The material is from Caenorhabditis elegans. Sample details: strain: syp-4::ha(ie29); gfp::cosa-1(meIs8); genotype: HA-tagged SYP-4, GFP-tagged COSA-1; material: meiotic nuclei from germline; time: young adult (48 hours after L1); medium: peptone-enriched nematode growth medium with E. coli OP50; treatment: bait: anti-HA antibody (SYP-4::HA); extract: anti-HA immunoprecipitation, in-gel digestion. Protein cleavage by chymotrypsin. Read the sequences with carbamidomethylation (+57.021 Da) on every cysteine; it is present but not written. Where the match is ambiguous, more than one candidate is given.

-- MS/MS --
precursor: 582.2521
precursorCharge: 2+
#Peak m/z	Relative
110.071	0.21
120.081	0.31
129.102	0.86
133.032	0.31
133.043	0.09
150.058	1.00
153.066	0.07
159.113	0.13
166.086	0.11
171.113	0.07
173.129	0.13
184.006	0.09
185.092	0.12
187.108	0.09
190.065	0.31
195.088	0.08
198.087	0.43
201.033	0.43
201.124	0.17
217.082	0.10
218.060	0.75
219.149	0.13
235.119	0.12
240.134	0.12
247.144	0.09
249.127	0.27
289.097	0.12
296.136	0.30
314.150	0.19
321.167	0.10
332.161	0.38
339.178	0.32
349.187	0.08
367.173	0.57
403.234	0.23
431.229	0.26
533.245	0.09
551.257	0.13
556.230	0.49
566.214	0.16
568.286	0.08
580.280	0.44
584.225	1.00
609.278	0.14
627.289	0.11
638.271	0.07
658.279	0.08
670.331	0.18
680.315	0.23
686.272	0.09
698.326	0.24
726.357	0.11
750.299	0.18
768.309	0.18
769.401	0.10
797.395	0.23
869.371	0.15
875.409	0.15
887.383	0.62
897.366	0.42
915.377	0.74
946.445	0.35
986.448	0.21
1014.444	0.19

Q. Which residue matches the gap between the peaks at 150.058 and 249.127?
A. Gap 99.069: valine (V), residue mass 99.068.

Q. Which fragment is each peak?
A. 150.058 is y1 | 584.225 is b6 | 218.060 is b2 | 915.377 is b9 | 887.383 is a9 | 367.173 is int(ATGH) | 556.230 is a6 | 580.280 is y5 | 897.366 is b9-H2O | 332.161 is int(PSF) | 946.445 is y9 | 190.065 is a2 | 120.081 is imm(F) | 296.136 is int(TGH) | 249.127 is y2 | 431.229 is int(PSFV) | 110.071 is imm(H) | 986.448 is a10 | 1014.444 is b10 | 314.150 is int(PSF-H2O) | 768.309 is b8 | 750.299 is b8-H2O | 566.214 is b6-H2O | 875.409 is y8 | 219.149 is int(FV-CO) | 289.097 is b3 | 235.119 is int(HP) | 185.092 is int(PS) | 133.043 is imm(C(cam)) | 247.144 is int(FV) | 195.088 is int(GH)

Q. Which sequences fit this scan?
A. GCATGHPSFVM
Est. probability: 0.99

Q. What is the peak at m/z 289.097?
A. The annotation at m/z 289.097 is b3, which stands for the first 3 residues (GCA), charge 1+.